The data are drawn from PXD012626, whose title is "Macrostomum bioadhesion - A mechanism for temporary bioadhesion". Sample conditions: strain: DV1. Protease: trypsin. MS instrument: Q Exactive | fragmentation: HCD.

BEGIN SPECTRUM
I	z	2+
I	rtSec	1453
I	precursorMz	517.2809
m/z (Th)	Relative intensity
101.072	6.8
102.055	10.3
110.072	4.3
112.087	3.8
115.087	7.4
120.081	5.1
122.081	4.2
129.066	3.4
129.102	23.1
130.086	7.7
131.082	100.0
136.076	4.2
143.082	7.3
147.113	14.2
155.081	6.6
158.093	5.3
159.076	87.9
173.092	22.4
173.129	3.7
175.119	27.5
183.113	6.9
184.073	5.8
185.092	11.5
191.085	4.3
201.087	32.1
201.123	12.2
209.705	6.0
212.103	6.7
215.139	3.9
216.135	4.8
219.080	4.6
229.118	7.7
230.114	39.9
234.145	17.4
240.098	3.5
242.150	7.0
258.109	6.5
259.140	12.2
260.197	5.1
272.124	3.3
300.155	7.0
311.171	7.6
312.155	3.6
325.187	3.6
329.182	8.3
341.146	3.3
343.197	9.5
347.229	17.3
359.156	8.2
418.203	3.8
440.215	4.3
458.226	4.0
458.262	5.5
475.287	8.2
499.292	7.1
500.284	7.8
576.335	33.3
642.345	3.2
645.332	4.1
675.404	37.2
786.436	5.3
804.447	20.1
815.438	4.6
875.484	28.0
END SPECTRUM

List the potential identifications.
SAAEVTQLSK, 99%

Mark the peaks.
  101.072 immonium Q
  102.055 immonium E
  115.087 int(AA-CO)
  129.102 y1-H2O
  130.086 y1-NH3
  131.082 a2
  143.082 int(AA)
  147.113 y1
  159.076 b2
  173.092 int(AE-CO)
  173.129 int(VT-CO)
  183.113 int(VT-H2O)
  201.087 int(AE)
  201.123 int(VT)
  212.103 b3-H2O
  216.135 y2-H2O
  229.118 int(EV)
  230.114 b3
  234.145 y2
  242.150 int(QL)
  272.124 int(AAE)
  300.155 int(AEV)
  311.171 int(VTQ-H2O)
  325.187 int(TQL-H2O)
  329.182 int(VTQ)
  341.146 b4-H2O
  343.197 int(TQL)
  347.229 y3
  359.156 b4
  440.215 b5-H2O
  458.226 b5
  458.262 y4-NH3
  475.287 y4
  576.335 y5
  675.404 y6
  786.436 y7-H2O
  804.447 y7
  875.484 y8

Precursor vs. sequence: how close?
The calculated m/z is 517.2798, so the error is +2.0 ppm.